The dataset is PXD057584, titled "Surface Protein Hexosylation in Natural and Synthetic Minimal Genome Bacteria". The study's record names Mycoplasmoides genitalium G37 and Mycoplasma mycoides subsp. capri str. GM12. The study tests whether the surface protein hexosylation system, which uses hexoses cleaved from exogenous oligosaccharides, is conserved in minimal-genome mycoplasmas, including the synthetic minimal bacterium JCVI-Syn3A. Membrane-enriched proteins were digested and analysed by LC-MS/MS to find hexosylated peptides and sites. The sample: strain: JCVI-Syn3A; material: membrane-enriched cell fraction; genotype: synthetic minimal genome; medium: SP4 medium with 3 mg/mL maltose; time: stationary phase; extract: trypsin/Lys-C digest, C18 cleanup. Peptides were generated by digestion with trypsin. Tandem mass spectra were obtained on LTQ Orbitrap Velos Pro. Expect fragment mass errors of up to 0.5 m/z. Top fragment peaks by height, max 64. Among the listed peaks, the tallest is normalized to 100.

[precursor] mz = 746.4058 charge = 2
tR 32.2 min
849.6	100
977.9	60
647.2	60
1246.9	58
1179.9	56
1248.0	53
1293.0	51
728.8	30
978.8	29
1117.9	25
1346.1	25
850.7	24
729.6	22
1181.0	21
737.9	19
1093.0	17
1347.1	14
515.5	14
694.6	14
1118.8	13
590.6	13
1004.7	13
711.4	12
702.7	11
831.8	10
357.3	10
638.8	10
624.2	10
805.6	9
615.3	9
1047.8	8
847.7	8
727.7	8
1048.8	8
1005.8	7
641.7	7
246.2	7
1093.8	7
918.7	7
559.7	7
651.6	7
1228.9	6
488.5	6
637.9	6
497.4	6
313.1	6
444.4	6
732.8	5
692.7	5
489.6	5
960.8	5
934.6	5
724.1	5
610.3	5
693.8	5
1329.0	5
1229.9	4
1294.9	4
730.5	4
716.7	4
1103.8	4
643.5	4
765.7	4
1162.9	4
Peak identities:
488.5  y4
651.6  y5 +Y
849.6  y7 +PT
977.9  y8 +K
1093.0  y9 +D
1179.9  y10 +S
590.6  y10^2+
1293.0  y11 +L
647.2  y11^2+
711.4  y12^2+ +Q
515.5  b5
643.5  b6 +K
1004.7  b9 +PTY
1117.9  b10 +I
1246.9  b11 +E
624.2  b11^2+
1346.1  b12 +V
831.8  y7-18
960.8  y8-17
1162.9  y10-17
497.4  b5-18
1228.9  b11-18
1329.0  b12-17
737.9  p-18^2+
850.7  y7 iso1
978.8  y8 iso1
1005.8  b9 iso1
1093.8  y9 iso1
1118.8  b10 iso1
1181.0  y10 iso1
1248.0  b11 iso1
1347.1  b12 iso1
Suggested sequence: AQLSDKPTYIEVK
Estimated confidence: 0.99
Precursor error: -0.7 ppm | Intensity explained: 75% | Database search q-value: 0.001 | Neutral mass: 1490.797 Da | Residues the ladder does not order: P7-T8